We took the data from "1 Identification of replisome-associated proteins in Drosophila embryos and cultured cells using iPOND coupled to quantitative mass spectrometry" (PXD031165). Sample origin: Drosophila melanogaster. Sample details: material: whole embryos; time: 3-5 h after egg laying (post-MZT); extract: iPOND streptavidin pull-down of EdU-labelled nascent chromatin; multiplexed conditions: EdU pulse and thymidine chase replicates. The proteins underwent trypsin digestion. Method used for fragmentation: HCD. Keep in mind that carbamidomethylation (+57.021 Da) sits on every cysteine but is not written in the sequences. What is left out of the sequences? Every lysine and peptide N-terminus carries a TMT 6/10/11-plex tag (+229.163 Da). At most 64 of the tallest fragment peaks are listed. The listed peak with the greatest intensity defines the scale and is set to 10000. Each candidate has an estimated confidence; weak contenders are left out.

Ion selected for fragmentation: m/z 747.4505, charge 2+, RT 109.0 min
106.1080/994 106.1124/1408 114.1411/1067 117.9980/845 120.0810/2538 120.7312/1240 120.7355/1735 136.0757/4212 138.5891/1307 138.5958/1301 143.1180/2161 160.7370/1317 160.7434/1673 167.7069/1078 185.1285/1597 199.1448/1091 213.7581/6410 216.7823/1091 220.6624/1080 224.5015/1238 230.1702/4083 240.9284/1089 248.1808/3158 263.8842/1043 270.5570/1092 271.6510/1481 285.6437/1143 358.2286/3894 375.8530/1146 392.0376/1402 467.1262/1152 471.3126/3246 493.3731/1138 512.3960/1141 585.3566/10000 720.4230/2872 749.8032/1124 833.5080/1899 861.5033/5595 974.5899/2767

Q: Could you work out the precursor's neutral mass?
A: 1492.886 Da, the result of (m/z minus 1.00728) times 2.

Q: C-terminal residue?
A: F (phenylalanine).

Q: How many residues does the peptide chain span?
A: A total of 11 residues.

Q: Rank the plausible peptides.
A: QLNYLLLAGLF
ID confidence: 95%
Not ruled out: none

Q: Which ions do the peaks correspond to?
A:
585.3566: b3
861.5033: b5
136.0757: imm Y
230.1702: intact tag
358.2286: b1
471.3126: b2
974.5899: b6
120.0810: imm F
833.5080: a5

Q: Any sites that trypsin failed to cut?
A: Zero missed sites.

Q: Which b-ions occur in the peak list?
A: b1, b2, b3, b5 and b6.

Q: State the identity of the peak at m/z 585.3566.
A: m/z 585.3566 is labelled b3, which refers to the first 3 residues (QLN), charge 1+.

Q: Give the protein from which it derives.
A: Myb-binding protein 1A (Mybbp1A, Q9W5E4), residues 510 to 520 (other genes whose proteins hold it: 1).